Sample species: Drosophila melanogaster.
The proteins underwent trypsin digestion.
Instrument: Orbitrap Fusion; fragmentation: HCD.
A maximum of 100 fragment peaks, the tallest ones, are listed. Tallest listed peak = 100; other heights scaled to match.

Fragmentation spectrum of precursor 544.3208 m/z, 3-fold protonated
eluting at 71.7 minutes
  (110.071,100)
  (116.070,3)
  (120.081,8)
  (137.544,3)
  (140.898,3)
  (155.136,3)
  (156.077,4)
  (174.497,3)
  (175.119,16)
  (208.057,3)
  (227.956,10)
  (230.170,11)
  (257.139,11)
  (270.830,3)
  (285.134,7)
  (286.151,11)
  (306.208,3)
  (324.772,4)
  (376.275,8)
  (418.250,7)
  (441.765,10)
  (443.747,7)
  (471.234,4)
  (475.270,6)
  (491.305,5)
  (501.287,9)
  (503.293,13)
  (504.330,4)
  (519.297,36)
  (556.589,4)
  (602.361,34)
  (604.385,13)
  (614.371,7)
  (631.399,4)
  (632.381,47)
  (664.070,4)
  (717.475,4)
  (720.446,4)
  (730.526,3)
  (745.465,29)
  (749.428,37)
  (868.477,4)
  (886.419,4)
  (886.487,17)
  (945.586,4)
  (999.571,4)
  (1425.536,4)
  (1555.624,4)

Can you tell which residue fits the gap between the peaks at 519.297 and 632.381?
The interval measures 113.084 and matches leucine or isoleucine (L/I), residue mass 113.084.

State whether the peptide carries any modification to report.
Yes. Modification list: a TMT 6/10/11-plex tag on the N-terminus.

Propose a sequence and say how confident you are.
(+229.16)-STTILHFVSLQR
Reliability: 99%

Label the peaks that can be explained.
m/z 110.071: immonium H
m/z 632.381: b4
m/z 749.428: y6
m/z 519.297: b3
m/z 602.361: y5
m/z 745.465: b5
m/z 886.487: y7
m/z 175.119: y1
m/z 604.385: a4
m/z 503.293: y4
m/z 257.139: internal HF-CO
m/z 286.151: y2-NH3
m/z 230.170: tag ion
m/z 441.765: b6^2+
m/z 501.287: b3-H2O
m/z 120.081: immonium F
m/z 614.371: b4-H2O
m/z 418.250: b2
m/z 443.747: y7^2+
m/z 285.134: internal HF
m/z 491.305: a3
m/z 868.477: y7-H2O
m/z 999.571: y8
m/z 471.234: internal HFVS